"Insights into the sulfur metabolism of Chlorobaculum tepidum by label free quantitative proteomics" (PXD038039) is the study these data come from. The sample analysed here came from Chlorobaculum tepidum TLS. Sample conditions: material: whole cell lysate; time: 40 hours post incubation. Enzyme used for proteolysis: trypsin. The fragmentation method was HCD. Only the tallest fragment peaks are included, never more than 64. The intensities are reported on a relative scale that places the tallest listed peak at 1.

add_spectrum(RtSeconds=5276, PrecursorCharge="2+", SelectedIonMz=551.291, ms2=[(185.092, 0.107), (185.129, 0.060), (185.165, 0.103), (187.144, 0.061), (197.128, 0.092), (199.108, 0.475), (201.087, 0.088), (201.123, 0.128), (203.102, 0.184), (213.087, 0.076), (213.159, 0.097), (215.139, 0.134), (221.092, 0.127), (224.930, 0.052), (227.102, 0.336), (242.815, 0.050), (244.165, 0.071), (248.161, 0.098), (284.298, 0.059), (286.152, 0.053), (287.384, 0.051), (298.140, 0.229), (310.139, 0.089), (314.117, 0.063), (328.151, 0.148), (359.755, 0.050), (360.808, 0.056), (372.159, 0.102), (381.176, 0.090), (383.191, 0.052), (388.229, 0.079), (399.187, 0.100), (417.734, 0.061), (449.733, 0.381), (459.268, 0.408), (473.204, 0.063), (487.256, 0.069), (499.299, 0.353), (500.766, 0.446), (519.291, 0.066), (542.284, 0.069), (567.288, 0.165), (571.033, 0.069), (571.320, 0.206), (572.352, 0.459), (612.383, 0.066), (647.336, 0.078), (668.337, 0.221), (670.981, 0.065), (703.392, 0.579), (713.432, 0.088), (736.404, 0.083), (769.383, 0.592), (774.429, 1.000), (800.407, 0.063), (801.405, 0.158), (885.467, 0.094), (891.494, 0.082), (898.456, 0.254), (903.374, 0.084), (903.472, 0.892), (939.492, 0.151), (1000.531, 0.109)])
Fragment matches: 388.229: y3 +NVR, 459.268: y4 +A, 572.352: y5 +L, 703.392: y6 +M, 774.429: y7 +A, 903.472: y8 +E, 1000.531: y9 +P, 500.766: y9++, 199.108: b2 +TP, 328.151: b3 +E, 399.187: b4 +A, 885.467: y8-H2O, 310.139: b3-H2O, 381.176: b4-H2O, 542.284: precursor-H2O++, 185.129: internal-LA, 201.087: internal-EA, 227.102: internal-PE, 298.140: internal-PEA
Best hit: TPEAMLANVR
Confidence: 99%
Theoretical neutral mass: 1100.5648 Da | Share of listed intensity explained: 52% | Cleavages seen: 7 of 9 | Species: Chlorobaculum tepidum | Observed mass: 1100.567 Da
Apparently also in the isolation window: YGITTSFGTR, charge 2, m/z 551.78; its peaks: 221.092: b2, 567.288: y5, 668.337: y6, 769.383: y7, 939.492: y9